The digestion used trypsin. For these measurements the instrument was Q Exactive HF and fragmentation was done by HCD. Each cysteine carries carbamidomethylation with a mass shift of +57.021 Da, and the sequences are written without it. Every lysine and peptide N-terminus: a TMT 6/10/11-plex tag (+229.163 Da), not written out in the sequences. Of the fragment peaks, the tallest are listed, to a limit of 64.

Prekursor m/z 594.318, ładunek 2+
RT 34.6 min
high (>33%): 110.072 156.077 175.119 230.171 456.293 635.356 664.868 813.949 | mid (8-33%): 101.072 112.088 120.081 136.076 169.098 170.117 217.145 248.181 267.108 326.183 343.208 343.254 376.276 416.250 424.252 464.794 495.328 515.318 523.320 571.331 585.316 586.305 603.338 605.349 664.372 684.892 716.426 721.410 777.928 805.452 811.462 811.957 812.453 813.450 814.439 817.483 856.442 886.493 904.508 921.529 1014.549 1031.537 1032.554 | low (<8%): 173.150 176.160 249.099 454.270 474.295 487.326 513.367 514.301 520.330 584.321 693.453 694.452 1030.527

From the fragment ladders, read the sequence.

Precursor at m/z 594.318 and 2+, hence neutral mass 1186.621 Da.

The b ladder begins at 1.007 (a proton) and is read from the N-terminus:
b1 343.254: +342.247 = L/I with the terminal +229.16
b2 474.295: +131.041 = M
b3 603.338: +129.043 = E
b4 716.426: +113.088 = L/I
b5 817.483: +101.057 = T
b6 904.508: +87.025 = S
b7 1032.554: +128.046 = Q
From the end of the b ladder to the whole peptide (MH+, less water): 137.06 = H

Matched peptide: LMEITSQH. Calculated mass: 1186.622 Da. Telling L from I takes more than these masses.

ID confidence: 99%
Explained peaks:
101.072: immonium Q
110.072: immonium H
156.077: y1
230.171: whole tag
267.108: y2-NH3
343.254: b1
474.295: b2
585.316: prec-H2O^2
603.338: b3
716.426: b4
817.483: b5
886.493: b6-H2O
904.508: b6
1014.549: b7-H2O
1032.554: b7